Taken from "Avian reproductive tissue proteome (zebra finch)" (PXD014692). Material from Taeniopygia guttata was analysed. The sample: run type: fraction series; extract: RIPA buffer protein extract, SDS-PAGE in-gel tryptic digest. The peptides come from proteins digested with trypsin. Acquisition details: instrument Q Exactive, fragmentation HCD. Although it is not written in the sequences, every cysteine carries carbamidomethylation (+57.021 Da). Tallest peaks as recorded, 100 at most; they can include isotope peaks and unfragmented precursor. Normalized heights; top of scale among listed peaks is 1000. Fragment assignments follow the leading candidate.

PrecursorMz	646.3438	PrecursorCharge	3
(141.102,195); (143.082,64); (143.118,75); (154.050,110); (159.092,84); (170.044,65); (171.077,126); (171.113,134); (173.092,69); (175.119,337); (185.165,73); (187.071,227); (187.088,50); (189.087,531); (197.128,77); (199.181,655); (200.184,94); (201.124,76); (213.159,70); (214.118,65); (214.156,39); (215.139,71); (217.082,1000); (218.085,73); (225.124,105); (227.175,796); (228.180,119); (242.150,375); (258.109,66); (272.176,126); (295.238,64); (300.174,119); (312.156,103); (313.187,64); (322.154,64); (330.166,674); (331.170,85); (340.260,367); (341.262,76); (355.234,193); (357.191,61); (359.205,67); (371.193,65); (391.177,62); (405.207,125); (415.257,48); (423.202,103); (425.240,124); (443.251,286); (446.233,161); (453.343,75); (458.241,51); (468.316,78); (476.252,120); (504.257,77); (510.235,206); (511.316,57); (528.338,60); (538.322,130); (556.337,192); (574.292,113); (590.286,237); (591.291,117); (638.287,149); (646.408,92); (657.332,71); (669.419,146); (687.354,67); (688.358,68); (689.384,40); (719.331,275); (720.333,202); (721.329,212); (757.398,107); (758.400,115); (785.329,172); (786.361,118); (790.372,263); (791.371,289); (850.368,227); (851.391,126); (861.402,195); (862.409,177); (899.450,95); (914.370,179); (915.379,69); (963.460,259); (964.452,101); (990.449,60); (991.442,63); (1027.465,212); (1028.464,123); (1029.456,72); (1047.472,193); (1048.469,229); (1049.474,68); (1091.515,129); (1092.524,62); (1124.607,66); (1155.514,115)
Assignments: y1 (175.12), a2 (189.09), b2 (217.08), b2 iso1 (218.09), b3-H2O (312.16), y2 (322.15), b3 (330.17), b3 iso1 (331.17), int(LLL) (340.26), int(LLL) iso1 (341.26), int(LIQ) (355.23), y3-CH4SO (359.21), int(QLE) (371.19), a4 (415.26), y3 (423.20), b4-H2O (425.24), b4 (443.25), y4-CH4SO (446.23), int(LLLL) (453.34), int(LLIQ) (468.32), y4 (510.24), a5 (528.34), b5-H2O (538.32), b5 (556.34), y5-CH4SO (574.29), y5 (638.29), b6 (669.42), y6-CH4SO (721.33), y6 (785.33), y7-CH4SO (850.37), y7 (914.37), y7 iso1 (915.38), y8-CH4SO (963.46), y8 (1027.47), y8 iso1 (1028.46), y9-CH4SO (1091.52), y9-CH4SO iso1 (1092.52), y9 (1155.51)
Hits:
1) SELLLLIQLEM[Oxidation]QSTM[Oxidation]R (prob. 0.99)
Mods: oxidation on M11 and oxidation on M15; Chemical formula: C82H145N21O28S2; Error: +4.5 ppm; Intensity explained: 47%; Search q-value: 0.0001; Organism: Taeniopygia guttata